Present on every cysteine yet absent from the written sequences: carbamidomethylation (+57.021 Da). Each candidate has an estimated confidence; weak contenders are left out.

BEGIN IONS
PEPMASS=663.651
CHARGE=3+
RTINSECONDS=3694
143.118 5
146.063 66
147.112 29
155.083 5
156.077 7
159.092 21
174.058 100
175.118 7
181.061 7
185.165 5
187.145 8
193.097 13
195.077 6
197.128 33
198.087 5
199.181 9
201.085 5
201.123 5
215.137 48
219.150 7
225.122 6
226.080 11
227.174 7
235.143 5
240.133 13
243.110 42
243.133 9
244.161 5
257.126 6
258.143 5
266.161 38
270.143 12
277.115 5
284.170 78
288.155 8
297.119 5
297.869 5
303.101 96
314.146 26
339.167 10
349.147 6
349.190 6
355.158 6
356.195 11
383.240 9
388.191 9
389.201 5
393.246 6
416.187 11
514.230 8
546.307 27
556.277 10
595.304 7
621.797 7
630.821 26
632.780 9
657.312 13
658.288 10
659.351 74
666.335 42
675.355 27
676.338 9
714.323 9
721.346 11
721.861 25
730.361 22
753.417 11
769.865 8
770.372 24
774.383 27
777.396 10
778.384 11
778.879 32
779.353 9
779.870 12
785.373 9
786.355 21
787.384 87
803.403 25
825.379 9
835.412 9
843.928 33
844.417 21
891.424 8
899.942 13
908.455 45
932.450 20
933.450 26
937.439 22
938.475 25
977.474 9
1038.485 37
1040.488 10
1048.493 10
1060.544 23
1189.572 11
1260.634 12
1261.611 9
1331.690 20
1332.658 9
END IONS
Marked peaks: 146.063 a1, 147.112 y1, 174.058 b1, 225.122 int EI-H2O, 243.110 int NQ, 243.133 int EI, 266.161 y2-H2O, 284.170 y2, 303.101 b2, 314.146 int NQA, 356.195 int INQ, 383.240 y3, 388.191 a3, 416.187 b3, 546.307 y4, 595.304 y9(2+), 621.797 y10-H2O(2+), 630.821 y10(2+), 658.288 b5, 666.335 y11(2+), 675.355 y5, 721.346 y12-H2O(2+), 721.861 y12-NH3(2+), 730.361 y12(2+), 778.384 y13-H2O(2+), 778.879 y13-NH3(2+), 787.384 y13(2+), 803.403 y6, 835.412 y14-NH3(2+), 843.928 y14(2+), 899.942 y15-NH3(2+), 908.455 y15(2+), 932.450 y7, 1040.488 b9-NH3, 1060.544 y8, 1189.572 y9, 1260.634 y10
Interpretation: (+42.01)-MEINQAAEKEQEYVHK
Certainty: very strong, 99%
Competing matches: none found
Modified residues: acetylation on the N-terminus
Molecular formula: C85H133N23O30S
Theoretical neutral mass: 1987.9309 Da
Intensity explained: 57%
Bonds covered: 15 of 15
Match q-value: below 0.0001
Species: Saccharomyces cerevisiae
Observed mass: 1987.931 Da
Order not fixed by the main ion series: none

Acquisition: Species: Saccharomyces cerevisiae. Benchmark study testing how statistical analysis affects the detection of differentially abundant proteins in label-free LC-MS/MS. Four samples with a constant yeast tryptic digest background were spiked with six proteins at different known amounts, and each sample was analysed in three acquisitions. This project holds the OpenMS analysis exported to mzTab. Sample details: strain: S288c (ATCC 204508); material: tryptic digest of whole cells with spiked-in protein digests; spike-in mixture: sample 1. Proteolysis: trypsin. Fragmentation: HCD; instrument: Q Exactive.